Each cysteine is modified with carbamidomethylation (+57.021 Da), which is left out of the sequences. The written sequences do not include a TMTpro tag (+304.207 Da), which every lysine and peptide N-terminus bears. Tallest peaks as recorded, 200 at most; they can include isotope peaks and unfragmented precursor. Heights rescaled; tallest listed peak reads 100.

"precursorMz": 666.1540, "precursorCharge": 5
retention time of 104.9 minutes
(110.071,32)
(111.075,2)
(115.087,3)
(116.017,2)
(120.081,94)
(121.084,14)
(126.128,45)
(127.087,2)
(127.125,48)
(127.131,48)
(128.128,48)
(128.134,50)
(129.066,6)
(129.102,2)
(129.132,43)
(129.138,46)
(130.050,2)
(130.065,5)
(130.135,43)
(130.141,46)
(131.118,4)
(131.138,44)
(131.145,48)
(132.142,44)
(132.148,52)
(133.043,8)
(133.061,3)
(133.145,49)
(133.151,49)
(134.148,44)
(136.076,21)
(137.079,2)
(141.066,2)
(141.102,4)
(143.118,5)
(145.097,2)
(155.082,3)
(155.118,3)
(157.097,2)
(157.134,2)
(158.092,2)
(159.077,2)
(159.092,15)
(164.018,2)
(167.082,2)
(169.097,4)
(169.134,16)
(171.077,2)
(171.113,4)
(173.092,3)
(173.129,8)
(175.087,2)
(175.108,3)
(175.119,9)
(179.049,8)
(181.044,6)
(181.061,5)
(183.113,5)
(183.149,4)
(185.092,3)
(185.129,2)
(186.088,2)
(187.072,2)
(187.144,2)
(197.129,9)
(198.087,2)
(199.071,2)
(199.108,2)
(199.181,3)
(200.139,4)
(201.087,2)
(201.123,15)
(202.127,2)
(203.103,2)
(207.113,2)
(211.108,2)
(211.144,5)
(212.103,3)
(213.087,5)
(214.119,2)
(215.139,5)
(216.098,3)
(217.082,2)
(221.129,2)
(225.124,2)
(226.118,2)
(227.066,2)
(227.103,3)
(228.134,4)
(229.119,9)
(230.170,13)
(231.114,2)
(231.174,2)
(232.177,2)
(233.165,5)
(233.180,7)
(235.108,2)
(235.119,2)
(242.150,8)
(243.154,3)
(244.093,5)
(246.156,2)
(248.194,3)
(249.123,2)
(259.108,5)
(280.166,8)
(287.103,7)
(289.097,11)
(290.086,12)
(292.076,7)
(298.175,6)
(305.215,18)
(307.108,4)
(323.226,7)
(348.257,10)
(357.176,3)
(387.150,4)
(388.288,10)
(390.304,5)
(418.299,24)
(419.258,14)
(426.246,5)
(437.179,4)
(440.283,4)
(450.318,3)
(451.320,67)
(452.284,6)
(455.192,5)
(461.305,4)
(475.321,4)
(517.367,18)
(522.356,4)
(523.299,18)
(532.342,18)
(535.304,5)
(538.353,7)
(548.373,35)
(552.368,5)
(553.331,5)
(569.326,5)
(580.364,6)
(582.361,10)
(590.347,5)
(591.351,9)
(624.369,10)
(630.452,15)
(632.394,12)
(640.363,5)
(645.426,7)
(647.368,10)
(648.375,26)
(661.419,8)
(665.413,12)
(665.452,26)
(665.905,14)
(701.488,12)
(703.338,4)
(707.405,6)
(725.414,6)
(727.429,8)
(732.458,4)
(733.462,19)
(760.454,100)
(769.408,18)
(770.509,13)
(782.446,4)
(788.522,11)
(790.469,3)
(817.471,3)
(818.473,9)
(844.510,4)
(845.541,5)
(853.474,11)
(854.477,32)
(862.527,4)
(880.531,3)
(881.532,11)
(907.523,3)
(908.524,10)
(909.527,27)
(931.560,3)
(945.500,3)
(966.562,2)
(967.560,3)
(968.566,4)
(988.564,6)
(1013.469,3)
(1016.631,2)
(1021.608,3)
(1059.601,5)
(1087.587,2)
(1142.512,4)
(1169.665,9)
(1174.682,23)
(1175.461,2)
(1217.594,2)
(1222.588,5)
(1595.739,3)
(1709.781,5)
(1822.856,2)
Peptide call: NLLDIDAPVTVCGDIHGQFFDLMK, fairly confident, 90%
Backbone bonds with an ion: 8 of 23 | Source protein: Protein phosphatase 3 catalytic subunit alpha (Ppp3ca, P63329) | Location: 77-100 | Protein's organism: Rattus norvegicus | Precursor neutral mass: 3325.734 Da
Interpreted peaks: 110.071 [Imm-H] | 111.075 [Imm-H 13C] | 120.081 [Imm-F] | 121.084 [Imm-F 13C] | 126.128 [tag reporter] | 127.125 [tag reporter] | 127.131 [tag reporter] | 128.128 [tag reporter] | 128.134 [tag reporter] | 129.132 [tag reporter] | 129.138 [tag reporter] | 130.135 [tag reporter] | 130.141 [tag reporter] | 131.138 [tag reporter] | 131.145 [tag reporter] | 132.142 [tag reporter] | 132.148 [tag reporter] | 133.043 [Imm-C(cam)] | 133.145 [tag reporter] | 133.151 [tag reporter] | 134.148 [tag reporter] | 280.166 [internal-PVT-H2O] | 298.175 [internal-PVT] | 305.215 [cleaved tag] | 419.258 [b1+] | 451.320 [y1+] | 532.342 [b2+] | 582.361 [y2+] | 645.426 [b3+] | 732.458 [a4+] | 760.454 [b4+] | 988.564 [b6+] | 1059.601 [b7+] | 1087.587 [y6-NH3+]
Looks chimeric with: LVDWIILQCAEDIEHPPPGR (4+), giving 175.119 [y1+] | 426.246 [y4+] | 517.367 [b2+] | 523.299 [y5+] | 632.394 [b3+] | 818.473 [b4+] | 931.560 [b5+] | 1217.594 [y11+]

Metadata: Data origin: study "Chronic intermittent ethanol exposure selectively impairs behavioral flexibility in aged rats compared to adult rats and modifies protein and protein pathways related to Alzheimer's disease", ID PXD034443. The sample is from Rattus norvegicus. Sample details: material: hippocampus; time: young adult (8 weeks old at start); tmt mix: ethanol gavage and water gavage rats; fraction: 6. Digestion of the proteins employed trypsin. The mass spectrometer used for acquisition was Q Exactive HF.